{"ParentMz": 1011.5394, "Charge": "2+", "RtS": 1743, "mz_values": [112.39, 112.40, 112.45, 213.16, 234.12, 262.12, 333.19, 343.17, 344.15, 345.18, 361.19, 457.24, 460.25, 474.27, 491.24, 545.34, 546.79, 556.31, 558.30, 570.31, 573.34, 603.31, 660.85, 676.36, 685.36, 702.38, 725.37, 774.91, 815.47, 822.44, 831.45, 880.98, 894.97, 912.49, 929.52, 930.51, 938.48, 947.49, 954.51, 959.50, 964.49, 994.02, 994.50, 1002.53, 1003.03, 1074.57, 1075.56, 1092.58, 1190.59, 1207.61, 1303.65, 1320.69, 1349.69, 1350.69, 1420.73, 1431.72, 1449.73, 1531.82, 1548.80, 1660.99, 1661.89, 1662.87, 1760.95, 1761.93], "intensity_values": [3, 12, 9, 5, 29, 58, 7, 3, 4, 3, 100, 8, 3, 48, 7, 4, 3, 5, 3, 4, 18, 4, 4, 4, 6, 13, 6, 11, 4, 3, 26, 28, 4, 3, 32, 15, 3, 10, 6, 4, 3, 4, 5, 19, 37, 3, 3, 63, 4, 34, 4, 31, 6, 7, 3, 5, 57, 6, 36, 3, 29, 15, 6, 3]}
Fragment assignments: 491.24 [y4]; 676.36 [y6 +GK]; 929.52 [y8 +PR]; 1092.58 [y9 +Y]; 546.79 [y9 2+]; 1207.61 [y10 +D]; 1320.69 [y11 +L]; 660.85 [y11 2+]; 1449.73 [y12 +E]; 725.37 [y12 2+]; 1548.80 [y13 +V]; 774.91 [y13 2+]; 1661.89 [y14 +L]; 831.45 [y14 2+]; 1760.95 [y15 +V]; 880.98 [y15 2+]; 954.51 [y16 2+ +F]; 262.12 [b2 +NF]; 361.19 [b3 +V]; 474.27 [b4 +L]; 573.34 [b5 +V]; 702.38 [b6 +E]; 815.47 [b7 +L]; 1531.82 [b13]; 894.97 [b15 2+ +EQ]; 938.48 [b16 2+ +S]; 345.18 [y3-NH3]; 1074.57 [y9-H2O]; 1431.72 [y12-H2O]; 343.17 [b3-H2O]; 457.24 [b4-NH3]; 556.31 [b5-NH3]; 685.36 [b6-NH3]; 234.12 [a2]; 333.19 [a3]; 545.34 [a5]; 1002.53 [parent-H2O 2+]; 1003.03 [parent-NH3 2+]; 213.16 [VL internal]
Candidate sequences:
- NFVLVELDYPRGKEQSK | almost certain, 99%
PTMs: none
Backbone bonds with an ion: 13 of 16
From protein: Thioredoxin domain (Amuc_0147, B2ULU7)
Taxon: Akkermansia muciniphila
Residues whose order the peaks leave open: P10-R11, G12-K13, E14-Q15

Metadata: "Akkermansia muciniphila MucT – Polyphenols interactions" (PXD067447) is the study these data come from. The sample analysed here came from Akkermansia muciniphila ATCC BAA-835. Sample conditions: strain: MucT (ATCC BAA-835); material: cells; medium: basal medium; treatment: vehicle control; time: 12 h. Protein cleavage by trypsin. Fragment spectra were generated by HCD and measured on Orbitrap Exploris 480.